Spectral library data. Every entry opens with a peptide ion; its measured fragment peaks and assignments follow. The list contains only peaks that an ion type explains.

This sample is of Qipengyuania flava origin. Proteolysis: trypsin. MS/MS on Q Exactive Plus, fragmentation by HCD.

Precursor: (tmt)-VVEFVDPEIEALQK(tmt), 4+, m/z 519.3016
101.071, 7 immonium Q
102.055, 17 immonium E
120.081, 78 immonium F
185.092, 6 internal DP-CO
199.107, 16 internal PE-CO
201.087, 2 internal EA
213.086, 9 internal DP
215.102, 8 internal VD
215.139, 6 internal EI-CO
225.124, 4 internal EI-H2O
227.102, 52 internal PE
230.169, 29 cleaved tag
243.133, 10 internal EI
244.157, 7 y2-NH3++
252.669, 2 y2++
301.243, 11 a1
314.169, 7 internal IEA
324.119, 4 internal DPE-H2O
329.238, 25 b1
340.186, 15 internal PEI
342.129, 31 internal DPE
376.275, 68 y1
400.312, 2 a2
428.306, 27 b2
455.213, 4 internal DPEI
469.229, 10 internal PEIE
486.321, 5 y2-H2O
487.306, 28 y2-NH3
504.333, 71 y2
529.354, 10 a3
540.264, 11 internal PEIEA
557.348, 100 b3
617.417, 21 y3
676.419, 15 a4
688.452, 18 y4
704.416, 72 b4
799.484, 2 y5-H2O
803.481, 11 b5
817.495, 18 y5
918.512, 31 b6
930.580, 9 y6
1144.610, 11 b8
Conf.: very strong

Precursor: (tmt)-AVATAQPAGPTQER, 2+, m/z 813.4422
175.119, 50 y1
230.169, 60 cleaved tag
273.211, 41 a1
301.207, 100 b1
372.281, 27 a2
400.275, 77 b2
443.318, 9 a3
471.311, 44 b3
572.358, 40 b4
643.395, 43 b5
670.313, 10 y6-NH3
687.344, 19 y6
771.454, 95 b6
804.936, 28 precursor-NH3++
838.400, 11 y8-NH3
855.429, 83 y8
939.545, 19 b8
966.468, 9 y9-NH3
983.480, 19 y9
1054.525, 29 y10
1155.573, 36 y11
1226.611, 70 y12
1325.684, 38 y13
Conf.: very strong

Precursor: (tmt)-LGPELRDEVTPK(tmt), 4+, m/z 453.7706
102.055, 2 immonium E
230.169, 25 cleaved tag
237.167, 40 y2++
315.260, 3 a1
343.254, 8 b1
376.274, 44 y1
400.275, 13 b2
448.282, 2 b6++
473.327, 89 y2
505.794, 26 b7++
514.262, 4 internal ELRD
561.313, 3 b8-H2O++
570.315, 100 b8++
574.374, 1 y3
585.334, 3 y8-NH3++
598.376, 1 a4
619.848, 25 b9++
626.370, 12 b4
661.367, 8 b10-H2O++
670.372, 5 b10++
Conf.: very strong

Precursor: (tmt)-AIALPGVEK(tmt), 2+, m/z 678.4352
230.170, 50 cleaved tag
273.211, 12 a1
301.206, 55 b1
376.274, 23 y1
386.296, 11 a2
414.291, 34 b2
485.328, 66 b3
505.319, 11 y2
570.419, 4 a4
598.411, 53 b4
604.390, 2 y3
758.460, 100 y5
871.543, 12 y6
942.582, 17 y7
1055.660, 8 y8
Conf.: very strong

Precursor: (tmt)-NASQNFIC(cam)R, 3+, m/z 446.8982
101.071, 14 immonium Q
112.087, 9 immonium R-NH3
120.081, 100 immonium F
133.043, 9 immonium C(cam)
158.092, 13 y1-NH3
175.118, 54 y1
230.170, 90 cleaved tag
318.124, 12 y2-NH3
335.149, 39 y2
344.213, 35 b1
387.256, 16 a2
415.249, 49 b2
484.269, 27 b3-H2O
502.281, 29 b3
595.298, 19 y4
630.341, 20 b4
692.320, 8 y5-NH3
709.346, 15 y5
744.380, 14 b5
Conf.: very strong

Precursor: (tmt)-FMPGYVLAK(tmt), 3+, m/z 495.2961
104.053, 1 immonium M
120.081, 16 immonium F
136.076, 87 immonium Y
157.133, 6 internal LA-CO
185.128, 2 internal LA
230.169, 30 cleaved tag
280.702, 2 y3++
349.243, 4 a1
376.275, 56 y1
377.237, 24 b1
447.312, 100 y2
480.282, 7 a2
508.278, 48 b2
560.396, 68 y3
634.355, 2 a4
659.466, 7 y4
662.351, 72 b4
797.417, 31 a5
825.414, 62 b5
924.483, 15 b6
Conf.: very strong